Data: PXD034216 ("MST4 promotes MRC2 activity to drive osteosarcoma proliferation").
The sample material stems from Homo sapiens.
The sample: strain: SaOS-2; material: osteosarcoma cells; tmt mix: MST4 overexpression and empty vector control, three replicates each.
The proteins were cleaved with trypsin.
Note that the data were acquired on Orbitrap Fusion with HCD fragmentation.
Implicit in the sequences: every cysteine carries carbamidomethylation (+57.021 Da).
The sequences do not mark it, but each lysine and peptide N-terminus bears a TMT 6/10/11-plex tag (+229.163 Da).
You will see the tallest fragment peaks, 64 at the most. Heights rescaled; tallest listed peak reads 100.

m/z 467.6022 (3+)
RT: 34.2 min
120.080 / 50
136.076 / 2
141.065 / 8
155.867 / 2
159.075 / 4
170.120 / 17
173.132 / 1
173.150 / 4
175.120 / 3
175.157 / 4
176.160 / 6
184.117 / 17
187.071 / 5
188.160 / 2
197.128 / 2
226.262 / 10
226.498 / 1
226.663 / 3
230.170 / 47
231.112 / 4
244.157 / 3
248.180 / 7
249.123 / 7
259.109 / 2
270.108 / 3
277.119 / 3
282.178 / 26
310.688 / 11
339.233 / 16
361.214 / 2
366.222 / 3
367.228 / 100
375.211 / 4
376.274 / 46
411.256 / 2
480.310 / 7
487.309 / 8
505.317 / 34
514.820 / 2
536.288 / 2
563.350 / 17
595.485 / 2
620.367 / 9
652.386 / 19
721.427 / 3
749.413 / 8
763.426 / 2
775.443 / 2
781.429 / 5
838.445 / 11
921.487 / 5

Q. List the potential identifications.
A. HLT[-18.0106]GEFEK, strong, 90%

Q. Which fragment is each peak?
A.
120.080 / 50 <immonium F>
136.076 / 2 <?>
141.065 / 8 <int(T[-18.0106]G)>
155.867 / 2 <?>
159.075 / 4 <int(GE-CO)>
170.120 / 17 <?>
173.132 / 1 <?>
173.150 / 4 <?>
175.120 / 3 <?>
175.157 / 4 <?>
176.160 / 6 <?>
184.117 / 17 <b1++>
187.071 / 5 <int(GE)>
188.160 / 2 <?>
197.128 / 2 <int(LT[-18.0106])>
226.262 / 10 <?>
226.498 / 1 <?>
226.663 / 3 <?>
230.170 / 47 <whole tag>
231.112 / 4 <?>
244.157 / 3 <y2-H2O++>
248.180 / 7 <?>
249.123 / 7 <int(EF-CO)>
259.109 / 2 <int(EF-H2O)>
270.108 / 3 <int(T[-18.0106]GE)>
277.119 / 3 <int(EF)>
282.178 / 26 <b3++>
310.688 / 11 <b4++>
339.233 / 16 <a1>
361.214 / 2 <?>
366.222 / 3 <?>
367.228 / 100 <b1>
375.211 / 4 <b5++>
376.274 / 46 <y1>
411.256 / 2 <?>
480.310 / 7 <b2>
487.309 / 8 <y2-H2O>
505.317 / 34 <y2>
514.820 / 2 <?>
536.288 / 2 <?>
563.350 / 17 <b3>
595.485 / 2 <?>
620.367 / 9 <b4>
652.386 / 19 <y3>
721.427 / 3 <?>
749.413 / 8 <b5>
763.426 / 2 <y4-H2O>
775.443 / 2 <?>
781.429 / 5 <y4>
838.445 / 11 <y5>
921.487 / 5 <y6>

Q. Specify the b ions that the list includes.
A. b1, b2, b3, b4 and b5.